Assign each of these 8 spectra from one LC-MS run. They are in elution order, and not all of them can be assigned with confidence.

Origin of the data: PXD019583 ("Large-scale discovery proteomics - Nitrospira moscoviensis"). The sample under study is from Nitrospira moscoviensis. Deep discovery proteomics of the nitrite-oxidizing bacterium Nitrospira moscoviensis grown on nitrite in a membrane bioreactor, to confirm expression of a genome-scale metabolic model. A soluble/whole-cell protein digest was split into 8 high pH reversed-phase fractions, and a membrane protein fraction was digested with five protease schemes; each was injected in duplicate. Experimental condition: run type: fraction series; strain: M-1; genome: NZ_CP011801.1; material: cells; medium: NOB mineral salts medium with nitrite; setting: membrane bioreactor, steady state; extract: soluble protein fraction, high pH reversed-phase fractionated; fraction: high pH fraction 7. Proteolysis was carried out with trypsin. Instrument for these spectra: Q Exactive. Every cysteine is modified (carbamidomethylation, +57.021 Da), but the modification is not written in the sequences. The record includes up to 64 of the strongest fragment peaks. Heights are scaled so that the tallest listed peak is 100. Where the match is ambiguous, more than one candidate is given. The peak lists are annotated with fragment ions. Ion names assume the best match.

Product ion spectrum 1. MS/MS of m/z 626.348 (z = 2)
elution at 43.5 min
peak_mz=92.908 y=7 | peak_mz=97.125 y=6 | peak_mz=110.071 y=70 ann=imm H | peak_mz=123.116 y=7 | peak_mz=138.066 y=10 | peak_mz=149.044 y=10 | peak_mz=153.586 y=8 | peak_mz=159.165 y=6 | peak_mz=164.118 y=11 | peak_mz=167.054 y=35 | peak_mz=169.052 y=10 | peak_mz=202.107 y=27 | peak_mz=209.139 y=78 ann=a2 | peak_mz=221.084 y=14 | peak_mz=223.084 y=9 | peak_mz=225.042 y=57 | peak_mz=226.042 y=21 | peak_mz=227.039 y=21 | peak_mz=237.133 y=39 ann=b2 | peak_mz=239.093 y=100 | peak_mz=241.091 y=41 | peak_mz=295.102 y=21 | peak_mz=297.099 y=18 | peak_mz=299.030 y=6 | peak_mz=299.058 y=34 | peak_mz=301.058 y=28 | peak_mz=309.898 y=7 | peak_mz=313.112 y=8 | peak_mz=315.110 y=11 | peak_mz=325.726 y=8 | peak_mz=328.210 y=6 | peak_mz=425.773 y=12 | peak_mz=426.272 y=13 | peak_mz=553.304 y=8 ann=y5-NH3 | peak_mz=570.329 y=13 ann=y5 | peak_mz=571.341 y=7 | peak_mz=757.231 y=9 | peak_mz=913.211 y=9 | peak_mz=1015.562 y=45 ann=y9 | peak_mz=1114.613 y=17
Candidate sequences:
#1 HVGFLQPLQGR (prob. 0.60)

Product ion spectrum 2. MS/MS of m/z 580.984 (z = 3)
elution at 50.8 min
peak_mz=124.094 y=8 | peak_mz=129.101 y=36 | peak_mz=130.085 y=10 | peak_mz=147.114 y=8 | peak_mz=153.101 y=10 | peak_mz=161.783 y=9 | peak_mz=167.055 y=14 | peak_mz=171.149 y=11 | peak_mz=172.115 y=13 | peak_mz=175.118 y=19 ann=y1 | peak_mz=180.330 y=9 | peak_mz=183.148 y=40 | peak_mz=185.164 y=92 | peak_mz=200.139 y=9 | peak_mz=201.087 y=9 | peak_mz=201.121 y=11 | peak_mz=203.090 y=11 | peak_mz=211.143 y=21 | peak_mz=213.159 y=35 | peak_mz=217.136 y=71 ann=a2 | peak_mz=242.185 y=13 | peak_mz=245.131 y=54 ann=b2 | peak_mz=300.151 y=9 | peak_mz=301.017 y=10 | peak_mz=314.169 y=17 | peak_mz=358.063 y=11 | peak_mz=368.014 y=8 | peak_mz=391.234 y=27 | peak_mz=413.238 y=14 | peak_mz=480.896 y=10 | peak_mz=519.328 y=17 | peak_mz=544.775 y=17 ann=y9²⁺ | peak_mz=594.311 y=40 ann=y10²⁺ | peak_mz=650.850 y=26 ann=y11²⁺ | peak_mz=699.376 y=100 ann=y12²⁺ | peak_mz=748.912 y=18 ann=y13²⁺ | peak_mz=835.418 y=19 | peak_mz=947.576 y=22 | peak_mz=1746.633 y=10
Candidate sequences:
#1 MLVPIVVEQTNRGER (prob. 0.90)
Modifications: none | Calculated monoisotopic mass: 1739.9352 Da | Bonds covered: 6 of 14

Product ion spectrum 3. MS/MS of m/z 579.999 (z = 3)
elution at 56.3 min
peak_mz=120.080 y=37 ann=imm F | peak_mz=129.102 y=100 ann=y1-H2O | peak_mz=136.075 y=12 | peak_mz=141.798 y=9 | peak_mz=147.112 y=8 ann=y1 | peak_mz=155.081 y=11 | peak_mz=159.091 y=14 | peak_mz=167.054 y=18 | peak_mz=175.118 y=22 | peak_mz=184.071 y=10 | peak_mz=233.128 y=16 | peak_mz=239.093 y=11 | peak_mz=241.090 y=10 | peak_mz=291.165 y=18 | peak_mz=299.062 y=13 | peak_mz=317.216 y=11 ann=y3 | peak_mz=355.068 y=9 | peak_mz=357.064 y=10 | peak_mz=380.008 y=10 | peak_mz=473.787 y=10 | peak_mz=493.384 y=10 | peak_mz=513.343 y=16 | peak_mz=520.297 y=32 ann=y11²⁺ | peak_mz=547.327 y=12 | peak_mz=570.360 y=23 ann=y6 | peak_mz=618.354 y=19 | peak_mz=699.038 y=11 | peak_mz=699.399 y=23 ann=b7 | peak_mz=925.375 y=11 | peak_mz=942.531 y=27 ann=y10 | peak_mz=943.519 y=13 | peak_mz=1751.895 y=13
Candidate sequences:
#1 VKELTGAPPGFAGPVGLK (prob. 0.90)
Modifications: none | Calculated monoisotopic mass: 1736.9825 Da | Bonds covered: 5 of 17

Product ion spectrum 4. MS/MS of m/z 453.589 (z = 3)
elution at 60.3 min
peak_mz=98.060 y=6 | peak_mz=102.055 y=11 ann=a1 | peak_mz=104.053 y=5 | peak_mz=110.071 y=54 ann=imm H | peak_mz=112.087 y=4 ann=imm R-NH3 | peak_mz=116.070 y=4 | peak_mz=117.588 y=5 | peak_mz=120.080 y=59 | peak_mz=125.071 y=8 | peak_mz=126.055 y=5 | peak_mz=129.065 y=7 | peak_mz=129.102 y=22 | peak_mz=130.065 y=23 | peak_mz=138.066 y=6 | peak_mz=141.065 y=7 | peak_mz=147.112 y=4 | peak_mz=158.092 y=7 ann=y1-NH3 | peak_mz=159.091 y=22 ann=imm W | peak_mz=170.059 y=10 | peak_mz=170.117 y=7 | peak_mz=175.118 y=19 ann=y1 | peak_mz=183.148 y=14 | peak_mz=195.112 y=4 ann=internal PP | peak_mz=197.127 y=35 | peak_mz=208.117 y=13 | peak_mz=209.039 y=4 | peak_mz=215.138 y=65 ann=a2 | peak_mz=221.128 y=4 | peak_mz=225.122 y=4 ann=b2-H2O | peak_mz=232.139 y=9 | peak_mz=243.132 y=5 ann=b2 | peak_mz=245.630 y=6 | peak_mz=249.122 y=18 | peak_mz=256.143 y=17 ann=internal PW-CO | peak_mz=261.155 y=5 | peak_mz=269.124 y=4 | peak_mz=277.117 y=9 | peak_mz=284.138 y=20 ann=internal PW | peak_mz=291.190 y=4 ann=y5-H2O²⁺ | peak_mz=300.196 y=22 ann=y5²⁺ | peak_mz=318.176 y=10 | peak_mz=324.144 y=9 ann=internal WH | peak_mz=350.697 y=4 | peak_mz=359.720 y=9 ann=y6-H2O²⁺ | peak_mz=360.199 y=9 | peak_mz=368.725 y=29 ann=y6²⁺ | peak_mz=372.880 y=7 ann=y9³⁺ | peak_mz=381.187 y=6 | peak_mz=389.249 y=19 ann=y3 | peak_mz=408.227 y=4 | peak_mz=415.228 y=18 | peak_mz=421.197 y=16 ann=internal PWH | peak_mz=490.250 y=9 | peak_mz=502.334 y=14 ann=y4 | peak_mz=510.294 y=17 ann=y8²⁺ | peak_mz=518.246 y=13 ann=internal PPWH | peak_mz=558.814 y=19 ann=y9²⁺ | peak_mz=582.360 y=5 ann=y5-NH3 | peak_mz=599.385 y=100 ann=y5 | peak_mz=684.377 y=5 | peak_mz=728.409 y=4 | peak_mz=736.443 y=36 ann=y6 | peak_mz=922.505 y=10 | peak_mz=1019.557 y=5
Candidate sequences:
#1 ELPPWHPLTIR (prob. 0.99)
Modifications: none | Calculated monoisotopic mass: 1357.7507 Da | Bonds covered: 7 of 10

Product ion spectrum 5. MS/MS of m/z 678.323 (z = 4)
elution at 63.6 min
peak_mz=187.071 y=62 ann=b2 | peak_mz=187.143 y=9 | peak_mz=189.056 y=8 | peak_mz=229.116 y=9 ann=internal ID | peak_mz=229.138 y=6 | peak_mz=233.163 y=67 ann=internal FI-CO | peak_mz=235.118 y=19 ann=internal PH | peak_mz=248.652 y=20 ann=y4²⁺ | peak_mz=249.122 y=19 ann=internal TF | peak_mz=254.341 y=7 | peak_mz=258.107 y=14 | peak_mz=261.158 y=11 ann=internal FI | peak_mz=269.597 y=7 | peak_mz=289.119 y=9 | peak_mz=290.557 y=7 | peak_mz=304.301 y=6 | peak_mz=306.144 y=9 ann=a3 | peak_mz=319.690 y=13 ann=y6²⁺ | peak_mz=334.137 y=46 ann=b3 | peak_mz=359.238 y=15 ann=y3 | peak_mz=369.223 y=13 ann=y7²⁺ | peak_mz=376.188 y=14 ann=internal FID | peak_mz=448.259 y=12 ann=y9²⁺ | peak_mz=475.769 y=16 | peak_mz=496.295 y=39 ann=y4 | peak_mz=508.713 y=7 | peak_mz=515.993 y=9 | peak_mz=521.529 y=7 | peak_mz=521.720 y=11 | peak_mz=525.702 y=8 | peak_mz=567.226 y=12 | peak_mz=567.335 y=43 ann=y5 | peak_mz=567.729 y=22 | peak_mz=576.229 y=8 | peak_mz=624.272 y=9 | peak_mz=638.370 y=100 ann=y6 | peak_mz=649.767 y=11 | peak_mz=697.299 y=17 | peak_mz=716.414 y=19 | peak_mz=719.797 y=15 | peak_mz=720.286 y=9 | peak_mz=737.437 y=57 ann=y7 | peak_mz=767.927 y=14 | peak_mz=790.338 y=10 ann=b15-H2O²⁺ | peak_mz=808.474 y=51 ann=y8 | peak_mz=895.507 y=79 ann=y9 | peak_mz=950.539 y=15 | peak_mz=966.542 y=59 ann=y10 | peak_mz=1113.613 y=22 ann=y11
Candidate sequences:
#1 GEFIDSPHTHGTGCTFASAVAAHLAR (prob. 0.90)
Modifications: only the fixed ones | Calculated monoisotopic mass: 2709.2718 Da | Bonds covered: 11 of 25

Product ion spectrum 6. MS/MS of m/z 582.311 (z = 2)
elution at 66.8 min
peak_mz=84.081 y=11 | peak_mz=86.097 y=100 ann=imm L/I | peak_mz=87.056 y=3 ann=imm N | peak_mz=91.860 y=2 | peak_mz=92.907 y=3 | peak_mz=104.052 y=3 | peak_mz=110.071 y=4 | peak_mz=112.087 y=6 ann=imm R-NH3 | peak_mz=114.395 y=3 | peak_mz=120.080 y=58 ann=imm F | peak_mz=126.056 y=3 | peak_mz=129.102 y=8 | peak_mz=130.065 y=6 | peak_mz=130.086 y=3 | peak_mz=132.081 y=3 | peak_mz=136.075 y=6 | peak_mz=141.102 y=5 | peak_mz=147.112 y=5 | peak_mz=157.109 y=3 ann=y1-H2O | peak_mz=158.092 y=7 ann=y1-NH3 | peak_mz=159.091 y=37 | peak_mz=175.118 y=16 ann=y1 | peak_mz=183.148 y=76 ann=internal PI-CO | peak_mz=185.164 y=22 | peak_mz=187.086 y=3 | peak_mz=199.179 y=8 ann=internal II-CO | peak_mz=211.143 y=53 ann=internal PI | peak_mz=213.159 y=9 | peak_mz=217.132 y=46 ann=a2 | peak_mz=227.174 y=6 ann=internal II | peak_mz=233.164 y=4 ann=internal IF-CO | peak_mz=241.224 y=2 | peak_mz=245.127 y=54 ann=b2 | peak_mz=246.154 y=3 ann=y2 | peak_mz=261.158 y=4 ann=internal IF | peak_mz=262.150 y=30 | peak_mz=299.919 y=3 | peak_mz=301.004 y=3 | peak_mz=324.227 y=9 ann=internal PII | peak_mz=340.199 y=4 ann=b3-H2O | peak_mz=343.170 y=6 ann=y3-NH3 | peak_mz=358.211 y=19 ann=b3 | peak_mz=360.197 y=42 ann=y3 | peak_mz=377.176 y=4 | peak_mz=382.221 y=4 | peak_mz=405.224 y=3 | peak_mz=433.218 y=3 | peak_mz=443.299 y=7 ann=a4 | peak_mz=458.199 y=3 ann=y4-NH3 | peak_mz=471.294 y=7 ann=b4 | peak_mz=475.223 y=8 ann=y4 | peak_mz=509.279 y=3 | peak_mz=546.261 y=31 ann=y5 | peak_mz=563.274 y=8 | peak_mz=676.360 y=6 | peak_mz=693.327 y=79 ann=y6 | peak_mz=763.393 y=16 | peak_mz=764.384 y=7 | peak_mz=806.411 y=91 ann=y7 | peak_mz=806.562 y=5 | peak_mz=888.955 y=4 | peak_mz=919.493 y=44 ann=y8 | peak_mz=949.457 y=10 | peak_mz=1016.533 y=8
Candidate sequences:
#1 FPIIFADNAR (prob. 0.99)
Modifications: none | Calculated monoisotopic mass: 1162.6135 Da | Bonds covered: 8 of 9
Likely interfering peptide: VLWSLSVDSR (2+), giving b2 213.159, y2 262.150, y3 377.176, y5 563.274, y6 676.360, y7 763.393

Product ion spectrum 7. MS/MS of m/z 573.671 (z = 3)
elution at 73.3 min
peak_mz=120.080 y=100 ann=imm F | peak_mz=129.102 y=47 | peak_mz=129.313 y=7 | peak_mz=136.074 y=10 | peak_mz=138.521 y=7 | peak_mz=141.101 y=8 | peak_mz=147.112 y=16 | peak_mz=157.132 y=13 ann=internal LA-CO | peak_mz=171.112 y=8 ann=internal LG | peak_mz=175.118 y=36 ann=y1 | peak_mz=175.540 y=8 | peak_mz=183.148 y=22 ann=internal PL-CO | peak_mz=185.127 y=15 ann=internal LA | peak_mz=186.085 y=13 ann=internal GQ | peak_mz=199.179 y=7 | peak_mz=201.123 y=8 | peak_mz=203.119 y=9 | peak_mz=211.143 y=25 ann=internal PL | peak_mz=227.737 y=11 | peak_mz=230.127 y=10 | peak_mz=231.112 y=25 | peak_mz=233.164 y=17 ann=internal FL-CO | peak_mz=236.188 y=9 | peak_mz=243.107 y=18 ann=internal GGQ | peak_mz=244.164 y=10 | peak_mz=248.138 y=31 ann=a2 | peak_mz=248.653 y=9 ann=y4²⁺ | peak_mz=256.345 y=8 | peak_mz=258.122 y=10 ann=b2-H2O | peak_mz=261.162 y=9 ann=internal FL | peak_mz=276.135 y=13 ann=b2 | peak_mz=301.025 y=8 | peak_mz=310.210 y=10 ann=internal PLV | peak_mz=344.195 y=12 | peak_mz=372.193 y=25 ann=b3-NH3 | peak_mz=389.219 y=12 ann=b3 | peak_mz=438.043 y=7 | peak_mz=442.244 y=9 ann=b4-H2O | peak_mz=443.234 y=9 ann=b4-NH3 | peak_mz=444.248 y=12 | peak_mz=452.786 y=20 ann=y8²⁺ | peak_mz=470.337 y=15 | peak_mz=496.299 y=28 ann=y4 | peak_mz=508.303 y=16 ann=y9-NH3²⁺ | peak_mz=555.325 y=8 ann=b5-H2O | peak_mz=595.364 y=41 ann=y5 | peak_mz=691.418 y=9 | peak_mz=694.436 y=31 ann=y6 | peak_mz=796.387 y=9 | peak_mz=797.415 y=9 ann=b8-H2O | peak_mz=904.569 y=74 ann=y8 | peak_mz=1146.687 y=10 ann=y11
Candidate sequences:
#1 QFLALGGQPLVVHALR (prob. 0.99)
Modifications: none | Calculated monoisotopic mass: 1717.9992 Da | Bonds covered: 8 of 15

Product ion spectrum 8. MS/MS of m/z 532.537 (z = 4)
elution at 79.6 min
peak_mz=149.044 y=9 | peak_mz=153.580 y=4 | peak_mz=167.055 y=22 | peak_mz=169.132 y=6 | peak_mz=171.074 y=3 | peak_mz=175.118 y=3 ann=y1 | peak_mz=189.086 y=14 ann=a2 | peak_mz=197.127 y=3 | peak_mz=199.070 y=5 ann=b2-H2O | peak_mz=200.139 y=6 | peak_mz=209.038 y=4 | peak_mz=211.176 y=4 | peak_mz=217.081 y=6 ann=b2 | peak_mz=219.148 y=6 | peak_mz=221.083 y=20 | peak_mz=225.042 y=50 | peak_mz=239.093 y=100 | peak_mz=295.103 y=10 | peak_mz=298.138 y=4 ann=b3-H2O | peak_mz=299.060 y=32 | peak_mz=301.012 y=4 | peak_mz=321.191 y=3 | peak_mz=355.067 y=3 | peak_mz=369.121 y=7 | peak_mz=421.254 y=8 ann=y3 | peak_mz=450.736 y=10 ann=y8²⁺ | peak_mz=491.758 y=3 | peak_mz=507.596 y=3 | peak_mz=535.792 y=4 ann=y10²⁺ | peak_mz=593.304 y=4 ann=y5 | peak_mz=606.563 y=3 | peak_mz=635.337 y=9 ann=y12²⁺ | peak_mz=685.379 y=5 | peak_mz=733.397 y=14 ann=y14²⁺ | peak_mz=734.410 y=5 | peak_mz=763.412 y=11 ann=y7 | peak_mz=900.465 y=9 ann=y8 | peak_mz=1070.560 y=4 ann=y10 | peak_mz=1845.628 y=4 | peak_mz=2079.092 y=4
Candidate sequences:
#1 DTVFAKPVAQGLHGLGDVFR (prob. 0.90)
Modifications: none | Calculated monoisotopic mass: 2126.1273 Da | Bonds covered: 9 of 19